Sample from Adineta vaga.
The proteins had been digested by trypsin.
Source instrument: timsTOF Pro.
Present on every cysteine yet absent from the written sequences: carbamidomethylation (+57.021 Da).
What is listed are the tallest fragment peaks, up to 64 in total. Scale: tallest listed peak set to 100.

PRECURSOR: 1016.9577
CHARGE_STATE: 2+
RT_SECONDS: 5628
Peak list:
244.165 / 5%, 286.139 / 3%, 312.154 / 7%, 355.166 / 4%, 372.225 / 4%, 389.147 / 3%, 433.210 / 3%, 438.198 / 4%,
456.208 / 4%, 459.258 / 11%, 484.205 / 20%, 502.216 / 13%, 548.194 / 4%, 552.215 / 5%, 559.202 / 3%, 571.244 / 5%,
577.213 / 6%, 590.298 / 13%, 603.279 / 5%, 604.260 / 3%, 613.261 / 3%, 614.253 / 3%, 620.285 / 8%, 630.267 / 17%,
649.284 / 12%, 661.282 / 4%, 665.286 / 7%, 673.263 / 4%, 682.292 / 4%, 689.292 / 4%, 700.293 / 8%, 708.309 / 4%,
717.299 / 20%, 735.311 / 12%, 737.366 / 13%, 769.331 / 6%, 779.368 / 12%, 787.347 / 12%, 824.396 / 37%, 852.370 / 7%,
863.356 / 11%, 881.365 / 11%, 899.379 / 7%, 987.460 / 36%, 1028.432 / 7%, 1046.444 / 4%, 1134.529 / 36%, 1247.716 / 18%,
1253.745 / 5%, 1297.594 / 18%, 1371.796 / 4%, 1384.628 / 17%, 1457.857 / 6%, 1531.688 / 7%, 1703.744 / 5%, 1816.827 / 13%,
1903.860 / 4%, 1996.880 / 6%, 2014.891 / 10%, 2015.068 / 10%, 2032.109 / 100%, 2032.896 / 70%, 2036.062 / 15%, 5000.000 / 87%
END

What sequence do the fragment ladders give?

A precursor at m/z 1016.9577 with charge 2+ means a neutral mass of 2031.901 Da.

In the y series, reading runs from the C-terminus and begins at water plus a proton (19.018):
y2 244.165: +225.147 = a gap that may be K + P (this step gives no order)
y3 372.225: +128.060 = Q
y4 459.258: +87.033 = S
y5 590.298: +131.040 = M
y6 737.366: +147.068 = F
y7 824.396: +87.030 = S
y8 987.460: +163.064 = Y
y9 1134.529: +147.069 = F
y10 1297.594: +163.065 = Y
y11 1384.628: +87.034 = S
y12 1531.688: +147.060 = F
y14 1703.744: +172.056 = a gap that may be D + G (this step gives no order)
y15 1816.827: +113.083 = L/I
y16 1903.860: +87.033 = S
Remaining mass between the last y ion and MH+: 129.05 = E

The b-ion series, read from the N-terminus, with a start of 1.007 (one proton):
b ion 502.216: +501.209 = a gap of unknown composition
b ion 649.284: +147.068 = F
b ion 899.379: +250.095 = a gap that may be S + Y (this step gives no order)
b ion 1046.444: +147.065 = F

Putting the steps together: ESL{172.056}FSYFYSFMSQ{225.147}. This is not a full sequence. L = Leu or Ile.

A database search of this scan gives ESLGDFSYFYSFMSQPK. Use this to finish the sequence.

172.056 Da is GD, whose residues add up to 172.048.
225.147 Da is PK, whose residues add up to 225.148.
Its calculated mass is 2031.892 Da, and the precursor gives 2031.901.

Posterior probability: 99%
Fragment matches: 244.17 = y2; 286.14 = internal LGD; 312.15 = b3-H2O; 372.23 = y3; 433.21 = internal LGDF; 459.26 = y4; 484.21 = b5-H2O; 502.22 = b5; 590.30 = y5; 649.28 = b6; 737.37 = y6; 824.40 = y7; 852.37 = y14 2+; 881.37 = b8-H2O; 899.38 = b8; 987.46 = y8; 1028.43 = b9-H2O; 1046.44 = b9; 1134.53 = y9; 1297.59 = y10; 1384.63 = y11; 1531.69 = y12; 1703.74 = y14; 1816.83 = y15; 1903.86 = y16; 2032.90 = precursor